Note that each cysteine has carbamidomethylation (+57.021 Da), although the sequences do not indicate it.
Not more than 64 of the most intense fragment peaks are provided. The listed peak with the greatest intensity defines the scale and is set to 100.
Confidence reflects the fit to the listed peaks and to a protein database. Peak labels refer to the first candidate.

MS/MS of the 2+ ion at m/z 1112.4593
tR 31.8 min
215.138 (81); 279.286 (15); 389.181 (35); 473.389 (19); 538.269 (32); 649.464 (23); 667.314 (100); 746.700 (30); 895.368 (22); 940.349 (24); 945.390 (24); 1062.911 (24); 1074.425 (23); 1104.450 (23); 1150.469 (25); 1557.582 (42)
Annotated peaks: 215.14 (y2 +PV); 667.31 (y6); 945.39 (y8 +YD); 1074.43 (y9 +E); 895.37 (y15^2); 1150.47 (b10); 1557.58 (b13 +EYD)
Ranking: {"ATFDEEEGRDEYDEVAMPV with a sodium ion in place of a proton (+21.982 Da) (unlocalised)": "low"}
Measured neutral mass: 2222.904 Da

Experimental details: Proteolysis: trypsin. Fragmentation: HCD; instrument: Q Exactive HF.